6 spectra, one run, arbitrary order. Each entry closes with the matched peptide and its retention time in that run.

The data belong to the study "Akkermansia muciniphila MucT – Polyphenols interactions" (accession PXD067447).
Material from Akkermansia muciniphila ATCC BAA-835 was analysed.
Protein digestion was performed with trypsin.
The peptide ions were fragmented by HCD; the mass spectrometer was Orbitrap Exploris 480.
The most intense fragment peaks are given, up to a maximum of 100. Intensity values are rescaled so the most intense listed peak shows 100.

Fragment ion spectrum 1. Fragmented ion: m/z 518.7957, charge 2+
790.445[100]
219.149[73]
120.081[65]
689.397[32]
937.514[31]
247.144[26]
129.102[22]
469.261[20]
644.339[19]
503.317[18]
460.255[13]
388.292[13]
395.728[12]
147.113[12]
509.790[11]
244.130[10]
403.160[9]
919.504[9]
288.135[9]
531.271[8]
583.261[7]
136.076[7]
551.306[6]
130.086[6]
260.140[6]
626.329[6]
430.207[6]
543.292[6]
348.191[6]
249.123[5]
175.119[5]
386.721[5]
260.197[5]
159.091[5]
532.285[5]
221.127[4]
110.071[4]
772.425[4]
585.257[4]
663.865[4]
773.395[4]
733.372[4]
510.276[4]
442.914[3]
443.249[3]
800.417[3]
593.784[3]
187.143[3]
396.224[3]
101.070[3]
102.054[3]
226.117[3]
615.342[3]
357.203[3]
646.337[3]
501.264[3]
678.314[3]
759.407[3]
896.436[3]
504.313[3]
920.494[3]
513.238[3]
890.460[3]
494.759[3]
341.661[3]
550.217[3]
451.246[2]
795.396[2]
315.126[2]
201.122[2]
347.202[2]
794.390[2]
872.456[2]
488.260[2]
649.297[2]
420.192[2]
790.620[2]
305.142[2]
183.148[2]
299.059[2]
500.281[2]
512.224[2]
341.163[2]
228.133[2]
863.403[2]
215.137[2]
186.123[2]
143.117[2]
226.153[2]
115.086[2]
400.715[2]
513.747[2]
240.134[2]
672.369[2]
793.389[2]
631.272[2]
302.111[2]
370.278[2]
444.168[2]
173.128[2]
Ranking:
* VFTWDKIK	very strong, 99%
Labelled peaks: 147.113 -> y1 +K, 260.197 -> y2 +I, 388.292 -> y3 +K, 503.317 -> y4 +D, 689.397 -> y5 +W, 790.445 -> y6 +T, 395.728 -> y6(2+), 937.514 -> y7 +F, 469.261 -> y7(2+), 247.144 -> b2 +VF, 348.191 -> b3 +T, 649.297 -> b5 +WD, 129.102 -> y1-H2O, 130.086 -> y1-NH3, 370.278 -> y3-H2O, 672.369 -> y5-NH3, 386.721 -> y6-H2O(2+), 919.504 -> y7-H2O, 920.494 -> y7-NH3, 460.255 -> y7-H2O(2+), 219.149 -> a2, 509.790 -> parent-H2O(2+), 510.276 -> parent-NH3(2+), 221.127 -> internal FT-CO, 244.130 -> internal DK, 249.123 -> internal FT, 260.140 -> internal TW-CO, 288.135 -> internal TW, 302.111 -> internal WD, 403.160 -> internal TWD, 430.207 -> internal WDK, 543.292 -> internal WDKI, 120.081 -> imm F, 159.091 -> imm W
RT: 25.8 min

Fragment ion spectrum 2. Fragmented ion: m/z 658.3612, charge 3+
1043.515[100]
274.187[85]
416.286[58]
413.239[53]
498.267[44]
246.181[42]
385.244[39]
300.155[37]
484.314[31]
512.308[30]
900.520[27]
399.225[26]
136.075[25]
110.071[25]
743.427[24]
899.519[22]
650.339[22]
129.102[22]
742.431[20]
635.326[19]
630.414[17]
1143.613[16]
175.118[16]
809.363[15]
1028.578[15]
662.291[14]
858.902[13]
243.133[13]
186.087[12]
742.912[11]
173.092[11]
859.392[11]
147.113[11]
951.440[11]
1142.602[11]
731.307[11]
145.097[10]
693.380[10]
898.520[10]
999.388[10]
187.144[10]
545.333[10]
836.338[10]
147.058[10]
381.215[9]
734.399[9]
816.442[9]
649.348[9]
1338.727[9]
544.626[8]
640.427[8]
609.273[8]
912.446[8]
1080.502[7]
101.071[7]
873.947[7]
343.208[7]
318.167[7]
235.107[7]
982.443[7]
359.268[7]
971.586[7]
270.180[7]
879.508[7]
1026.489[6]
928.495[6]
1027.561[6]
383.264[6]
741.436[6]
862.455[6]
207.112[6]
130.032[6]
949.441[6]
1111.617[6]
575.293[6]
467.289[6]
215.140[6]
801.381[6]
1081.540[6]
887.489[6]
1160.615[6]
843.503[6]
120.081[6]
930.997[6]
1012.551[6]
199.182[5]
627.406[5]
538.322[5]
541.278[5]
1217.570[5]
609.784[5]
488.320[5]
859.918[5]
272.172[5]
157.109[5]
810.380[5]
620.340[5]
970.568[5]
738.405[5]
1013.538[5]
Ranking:
* ILDARENLSVQVHPPER	strong, 90%
Labelled peaks: 175.118 -> y1 +R, 498.267 -> y4 +PPE, 635.326 -> y5 +H, 318.167 -> y5(2+), 734.399 -> y6 +V, 862.455 -> y7 +Q, 816.442 -> y14(2+), 544.626 -> y14(3+), 873.947 -> y15(2+) +D, 413.239 -> b4, 1012.551 -> b9, 1111.617 -> b10 +V, 620.340 -> b11(2+) +Q, 1338.727 -> b12 +V, 738.405 -> b13(2+) +H, 157.109 -> y1-H2O, 1143.613 -> y10-H2O, 199.182 -> a2, 385.244 -> a4, 101.071 -> imm Q, 110.071 -> imm H
Probable co-eluting peptide: RIVFPEGEDVR [z=2] - 274.187 -> y2, 742.431 -> b6, 801.381 -> y7, 928.495 -> b8, 1043.515 -> b9
RT: 21.9 min

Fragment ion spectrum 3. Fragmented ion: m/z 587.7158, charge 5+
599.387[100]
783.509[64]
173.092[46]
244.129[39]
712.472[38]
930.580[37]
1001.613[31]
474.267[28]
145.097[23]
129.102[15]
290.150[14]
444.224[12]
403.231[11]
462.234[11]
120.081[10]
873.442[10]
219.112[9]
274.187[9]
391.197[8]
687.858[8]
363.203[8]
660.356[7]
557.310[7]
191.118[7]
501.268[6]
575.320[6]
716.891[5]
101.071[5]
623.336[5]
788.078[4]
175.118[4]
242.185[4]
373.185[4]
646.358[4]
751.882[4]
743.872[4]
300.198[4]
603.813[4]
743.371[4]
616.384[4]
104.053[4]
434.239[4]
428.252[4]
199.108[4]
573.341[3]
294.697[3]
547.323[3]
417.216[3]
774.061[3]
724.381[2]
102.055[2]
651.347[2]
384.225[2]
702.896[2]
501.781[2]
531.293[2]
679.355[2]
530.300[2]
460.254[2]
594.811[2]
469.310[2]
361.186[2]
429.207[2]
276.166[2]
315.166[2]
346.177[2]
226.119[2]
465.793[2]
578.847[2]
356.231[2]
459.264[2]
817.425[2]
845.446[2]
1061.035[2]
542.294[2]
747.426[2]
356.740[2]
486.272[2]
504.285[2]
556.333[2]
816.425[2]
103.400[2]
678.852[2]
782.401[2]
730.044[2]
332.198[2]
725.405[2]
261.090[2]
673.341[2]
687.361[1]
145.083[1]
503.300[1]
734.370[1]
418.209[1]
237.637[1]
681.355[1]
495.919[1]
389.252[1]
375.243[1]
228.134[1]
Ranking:
* LKNLFMEDKSIIQEMIKGQDVAEVR	very strong, 99%
Labelled peaks: 175.118 -> y1 +R, 274.187 -> y2 +V, 403.231 -> y3 +E, 474.267 -> y4 +A, 237.637 -> y4(2+), 573.341 -> y5 +V, 816.425 -> y7 +QD, 873.442 -> y8 +G, 501.268 -> y9(2+) +K, 623.336 -> y11(2+) +MI, 687.858 -> y12(2+) +E, 751.882 -> y13(2+) +Q, 730.044 -> y19(3+), 242.185 -> b2 +LK, 356.231 -> b3 +N, 469.310 -> b4 +L, 616.384 -> b5 +F, 747.426 -> b6 +M, 603.813 -> b10(2+), 660.356 -> b11(2+) +I, 716.891 -> b12(2+) +I, 845.446 -> b14(2+) +QE, 788.078 -> b20(3+), 678.852 -> y12-H2O(2+), 679.355 -> y12-NH3(2+), 743.371 -> y13-NH3(2+), 594.811 -> b10-H2O(2+), 651.347 -> b11-H2O(2+), 429.207 -> internal KGQD, 503.300 -> internal KNLF, 101.071 -> imm Q, 102.055 -> imm E, 104.053 -> imm M, 120.081 -> imm F, 743.872 -> y13-NH3(2+) M+1
Probable co-eluting peptide: TAAFALPLLTR [z=2] - 173.092 -> b2, 244.129 -> b3, 276.166 -> y2, 389.252 -> y3, 391.197 -> b4, 462.234 -> b5, 575.320 -> b6, 599.387 -> y5, 712.472 -> y6, 783.509 -> y7, 930.580 -> y8, 1001.613 -> y9
RT: 40.2 min

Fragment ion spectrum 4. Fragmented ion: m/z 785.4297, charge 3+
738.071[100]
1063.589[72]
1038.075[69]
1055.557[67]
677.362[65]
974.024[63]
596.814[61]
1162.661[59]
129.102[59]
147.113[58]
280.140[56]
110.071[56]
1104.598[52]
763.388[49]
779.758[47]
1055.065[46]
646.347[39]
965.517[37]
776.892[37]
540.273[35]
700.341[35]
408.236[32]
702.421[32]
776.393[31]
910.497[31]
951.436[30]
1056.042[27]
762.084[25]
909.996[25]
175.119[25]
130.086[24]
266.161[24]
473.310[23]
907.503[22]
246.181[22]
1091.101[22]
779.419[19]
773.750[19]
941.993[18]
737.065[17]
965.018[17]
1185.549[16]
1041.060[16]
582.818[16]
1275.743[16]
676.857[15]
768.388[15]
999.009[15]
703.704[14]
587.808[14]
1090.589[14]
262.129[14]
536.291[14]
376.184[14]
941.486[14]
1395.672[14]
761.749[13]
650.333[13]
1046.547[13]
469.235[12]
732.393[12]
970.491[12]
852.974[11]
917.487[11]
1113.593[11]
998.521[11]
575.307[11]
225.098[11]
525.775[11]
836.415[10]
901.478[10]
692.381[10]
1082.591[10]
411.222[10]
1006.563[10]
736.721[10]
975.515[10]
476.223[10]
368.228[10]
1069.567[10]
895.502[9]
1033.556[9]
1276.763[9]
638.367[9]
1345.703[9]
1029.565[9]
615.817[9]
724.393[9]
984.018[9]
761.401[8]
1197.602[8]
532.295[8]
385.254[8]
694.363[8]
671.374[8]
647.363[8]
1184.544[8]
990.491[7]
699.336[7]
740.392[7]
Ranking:
* AAHKQNWDKIVGVYRDGGLVK	very strong, 99%
Labelled peaks: 147.113 -> y1 +K, 246.181 -> y2 +V, 473.310 -> y5 +GGL, 907.503 -> y8 +YRD, 1006.563 -> y9 +V, 1063.589 -> y10 +G, 532.295 -> y10(2+), 1162.661 -> y11 +V, 1275.743 -> y12 +I, 638.367 -> y12(2+), 702.421 -> y13(2+) +K, 852.974 -> y15(2+) +WD, 909.996 -> y16(2+) +N, 974.024 -> y17(2+) +Q, 1038.075 -> y18(2+) +K, 692.381 -> y18(3+), 738.071 -> y19(3+) +H, 761.749 -> y20(3+) +A, 280.140 -> b3 +AAH, 408.236 -> b4 +K, 536.291 -> b5 +Q, 650.333 -> b6 +N, 836.415 -> b7 +W, 951.436 -> b8 +D, 476.223 -> b8(2+), 540.273 -> b9(2+) +K, 596.814 -> b10(2+) +I, 646.347 -> b11(2+) +V, 724.393 -> b13(2+) +GV, 941.486 -> b16(2+) +YRD, 998.521 -> b18(2+) +GG, 1055.065 -> b19(2+) +L, 1104.598 -> b20(2+) +V, 129.102 -> y1-H2O, 130.086 -> y1-NH3, 1046.547 -> y10-NH3, 901.478 -> y16-NH3(2+), 965.018 -> y17-H2O(2+), 965.517 -> y17-NH3(2+), 1029.565 -> y18-NH3(2+), 262.129 -> b3-H2O, 587.808 -> b10-H2O(2+), 779.419 -> parent-H2O(3+), 779.758 -> parent-NH3(3+), 266.161 -> internal HK, 110.071 -> imm H, 762.084 -> y20(3+) M+1, 910.497 -> y16(2+) M+1, 941.993 -> b16(2+) M+1
RT: 23.9 min

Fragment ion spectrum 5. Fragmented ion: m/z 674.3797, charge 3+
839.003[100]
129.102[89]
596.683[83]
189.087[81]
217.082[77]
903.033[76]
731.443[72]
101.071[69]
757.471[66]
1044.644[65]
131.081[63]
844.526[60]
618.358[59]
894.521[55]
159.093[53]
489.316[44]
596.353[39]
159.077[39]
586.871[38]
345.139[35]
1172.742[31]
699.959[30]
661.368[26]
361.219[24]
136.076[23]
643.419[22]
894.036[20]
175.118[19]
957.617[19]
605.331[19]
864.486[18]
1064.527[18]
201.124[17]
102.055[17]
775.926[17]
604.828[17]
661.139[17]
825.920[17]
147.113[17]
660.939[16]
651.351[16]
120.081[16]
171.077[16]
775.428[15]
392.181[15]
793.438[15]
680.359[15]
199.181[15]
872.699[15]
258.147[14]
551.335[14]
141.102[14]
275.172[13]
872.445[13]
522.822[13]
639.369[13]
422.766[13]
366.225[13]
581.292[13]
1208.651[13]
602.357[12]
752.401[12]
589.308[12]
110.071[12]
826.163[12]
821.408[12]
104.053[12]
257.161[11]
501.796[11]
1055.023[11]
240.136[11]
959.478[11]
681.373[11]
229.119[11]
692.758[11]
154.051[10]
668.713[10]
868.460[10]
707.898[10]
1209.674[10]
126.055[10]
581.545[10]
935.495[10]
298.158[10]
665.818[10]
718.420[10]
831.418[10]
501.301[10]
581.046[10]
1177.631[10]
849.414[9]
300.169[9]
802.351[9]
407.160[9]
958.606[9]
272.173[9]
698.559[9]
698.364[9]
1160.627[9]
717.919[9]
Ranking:
* SEQYDLLKSILLEKSVR	very strong, 99%
Labelled peaks: 175.118 -> y1 +R, 361.219 -> y3 +SV, 489.316 -> y4 +K, 618.358 -> y5 +E, 731.443 -> y6 +L, 366.225 -> y6(2+), 844.526 -> y7 +L, 422.766 -> y7(2+), 957.617 -> y8 +I, 1044.644 -> y9 +S, 522.822 -> y9(2+), 1172.742 -> y10 +K, 586.871 -> y10(2+), 643.419 -> y11(2+) +L, 699.959 -> y12(2+) +L, 757.471 -> y13(2+) +D, 839.003 -> y14(2+) +Y, 903.033 -> y15(2+) +Q, 602.357 -> y15(3+), 217.082 -> b2 +SE, 345.139 -> b3 +Q, 1064.527 -> b9, 589.308 -> b10(2+) +I, 257.161 -> y2-NH3, 894.036 -> y15-H2O(2+), 894.521 -> y15-NH3(2+), 959.478 -> b8-H2O, 189.087 -> a2, 668.713 -> parent-NH3(3+), 201.124 -> internal SI, 229.119 -> internal DL, 240.136 -> internal EK-H2O, 258.147 -> internal EK, 392.181 -> internal YDL, 407.160 -> internal QYD, 101.071 -> imm Q, 102.055 -> imm E, 136.076 -> imm Y
RT: 37.3 min

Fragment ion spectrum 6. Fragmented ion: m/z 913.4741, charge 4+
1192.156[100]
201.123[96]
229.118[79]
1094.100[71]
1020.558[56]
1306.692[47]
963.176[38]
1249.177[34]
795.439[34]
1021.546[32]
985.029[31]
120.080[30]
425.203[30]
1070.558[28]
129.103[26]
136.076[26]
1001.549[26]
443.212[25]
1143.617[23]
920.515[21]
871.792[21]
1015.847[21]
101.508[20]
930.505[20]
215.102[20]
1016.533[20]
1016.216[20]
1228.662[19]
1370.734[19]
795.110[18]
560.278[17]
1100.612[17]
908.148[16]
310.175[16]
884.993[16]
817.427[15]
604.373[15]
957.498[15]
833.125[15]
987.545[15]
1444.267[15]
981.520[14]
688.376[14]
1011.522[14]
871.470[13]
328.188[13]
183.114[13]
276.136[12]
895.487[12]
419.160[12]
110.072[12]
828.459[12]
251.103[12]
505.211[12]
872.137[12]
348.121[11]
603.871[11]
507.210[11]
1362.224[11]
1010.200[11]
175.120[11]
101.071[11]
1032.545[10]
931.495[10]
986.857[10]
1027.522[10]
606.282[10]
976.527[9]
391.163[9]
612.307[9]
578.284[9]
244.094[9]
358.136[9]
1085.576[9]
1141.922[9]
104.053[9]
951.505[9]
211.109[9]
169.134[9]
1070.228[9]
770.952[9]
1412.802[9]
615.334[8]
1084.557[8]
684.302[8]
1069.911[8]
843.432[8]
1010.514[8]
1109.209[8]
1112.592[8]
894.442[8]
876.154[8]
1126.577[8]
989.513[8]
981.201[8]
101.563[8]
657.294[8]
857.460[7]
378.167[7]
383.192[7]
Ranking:
* EVVDYSAFQDNPVFAEALDKAIQVALEKNEAAR	strong, 90%
Labelled peaks: 175.120 -> y1 +R, 560.278 -> y5, 688.376 -> y6 +K, 817.427 -> y7 +E, 930.505 -> y8 +L, 1001.549 -> y9 +A, 1100.612 -> y10 +V, 1228.662 -> y11 +Q, 1412.802 -> y13 +AI, 770.952 -> y14(2+) +K, 828.459 -> y15(2+) +D, 884.993 -> y16(2+) +L, 920.515 -> y17(2+) +A, 985.029 -> y18(2+) +E, 1020.558 -> y19(2+) +A, 1094.100 -> y20(2+) +F, 1143.617 -> y21(2+) +V, 1192.156 -> y22(2+) +P, 795.110 -> y22(3+), 1249.177 -> y23(2+) +N, 833.125 -> y23(3+), 1306.692 -> y24(2+) +D, 871.470 -> y24(3+), 1370.734 -> y25(2+) +Q, 1444.267 -> y26(2+) +F, 963.176 -> y26(3+), 986.857 -> y27(3+) +A, 1015.847 -> y28(3+) +S, 1070.228 -> y29(3+) +Y, 229.118 -> b2 +EV, 328.188 -> b3 +V, 443.212 -> b4 +D, 606.282 -> b5 +Y, 976.527 -> y18-NH3(2+), 1085.576 -> y20-NH3(2+), 1362.224 -> y25-NH3(2+), 211.109 -> b2-H2O, 310.175 -> b3-H2O, 425.203 -> b4-H2O, 201.123 -> a2, 578.284 -> a5, 215.102 -> internal VD, 244.094 -> internal QD, 251.103 -> internal YS, 276.136 -> internal FQ, 358.136 -> internal QDN, 378.167 -> internal VDY, 391.163 -> internal FQD, 505.211 -> internal FQDN, 101.071 -> imm Q, 120.080 -> imm F, 136.076 -> imm Y, 795.439 -> y22(3+) M+1, 1070.558 -> y29(3+) M+1
RT: 54.4 min